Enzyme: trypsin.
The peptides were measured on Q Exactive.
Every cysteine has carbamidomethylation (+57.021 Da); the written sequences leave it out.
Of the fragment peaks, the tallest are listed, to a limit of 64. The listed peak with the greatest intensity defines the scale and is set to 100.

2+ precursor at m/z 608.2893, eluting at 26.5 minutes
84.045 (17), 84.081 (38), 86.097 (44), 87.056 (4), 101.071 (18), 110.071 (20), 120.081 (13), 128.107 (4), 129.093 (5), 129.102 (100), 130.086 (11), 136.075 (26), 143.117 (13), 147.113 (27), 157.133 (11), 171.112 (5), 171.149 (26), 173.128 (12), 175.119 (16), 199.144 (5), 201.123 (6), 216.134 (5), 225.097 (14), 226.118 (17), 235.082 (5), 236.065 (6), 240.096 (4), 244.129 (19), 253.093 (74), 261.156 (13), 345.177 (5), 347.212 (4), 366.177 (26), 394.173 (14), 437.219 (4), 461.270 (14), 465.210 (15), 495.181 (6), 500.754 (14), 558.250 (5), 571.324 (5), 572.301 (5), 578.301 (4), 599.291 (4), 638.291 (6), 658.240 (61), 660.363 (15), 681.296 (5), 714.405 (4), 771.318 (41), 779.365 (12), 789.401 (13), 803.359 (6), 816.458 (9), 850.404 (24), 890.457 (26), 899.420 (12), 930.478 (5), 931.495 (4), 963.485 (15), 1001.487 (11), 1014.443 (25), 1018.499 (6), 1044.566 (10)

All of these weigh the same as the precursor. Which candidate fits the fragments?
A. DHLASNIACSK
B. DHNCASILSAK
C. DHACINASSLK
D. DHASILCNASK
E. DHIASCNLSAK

Which one? A, DHLASNIACSK.

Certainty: 90%
Peak labels: {"84.081": "imm(K-17)", "86.097": "imm(L/I)", "87.056": "imm(N)", "110.071": "imm(H)", "129.102": "y1-18", "130.086": "y1-17", "147.113": "y1", "216.134": "y2-18", "225.097": "a2", "235.082": "b2-18", "253.093": "b2", "366.177": "b3", "394.173": "y3", "437.219": "b4", "465.210": "y4", "578.301": "y5", "599.291": "precursor-18^2+", "638.291": "b6", "779.365": "y7", "850.404": "y8", "963.485": "y9"}